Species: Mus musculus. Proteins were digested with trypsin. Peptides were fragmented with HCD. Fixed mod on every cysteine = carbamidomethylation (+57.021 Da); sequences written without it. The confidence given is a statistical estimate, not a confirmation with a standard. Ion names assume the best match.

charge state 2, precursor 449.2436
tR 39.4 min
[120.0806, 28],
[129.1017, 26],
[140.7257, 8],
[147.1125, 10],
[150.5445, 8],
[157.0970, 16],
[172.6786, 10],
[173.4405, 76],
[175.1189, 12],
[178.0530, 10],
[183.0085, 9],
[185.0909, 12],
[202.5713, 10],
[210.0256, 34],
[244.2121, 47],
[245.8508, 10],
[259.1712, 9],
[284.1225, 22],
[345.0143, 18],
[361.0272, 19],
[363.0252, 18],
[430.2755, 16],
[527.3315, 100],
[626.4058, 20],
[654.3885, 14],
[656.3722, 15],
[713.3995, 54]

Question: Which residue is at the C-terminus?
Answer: That is arginine (R).

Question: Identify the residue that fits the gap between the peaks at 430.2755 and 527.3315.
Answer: It works out to 97.0560, which fits proline (P) (residue mass 97.0528).

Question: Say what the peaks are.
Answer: [(175.1189, "y1"), (430.2755, "y4"), (527.3315, "y5"), (656.3722, "y6"), (713.3995, "y7"), (185.0909, "b2"), (157.0970, "a2"), (284.1225, "internal-PGE")]

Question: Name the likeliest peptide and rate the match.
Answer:
1) SPGEPLAAR (confident, 99%)

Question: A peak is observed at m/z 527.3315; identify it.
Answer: mz=527.3315; ion=y5; description=the last 5 residues (PLAAR), charge 1+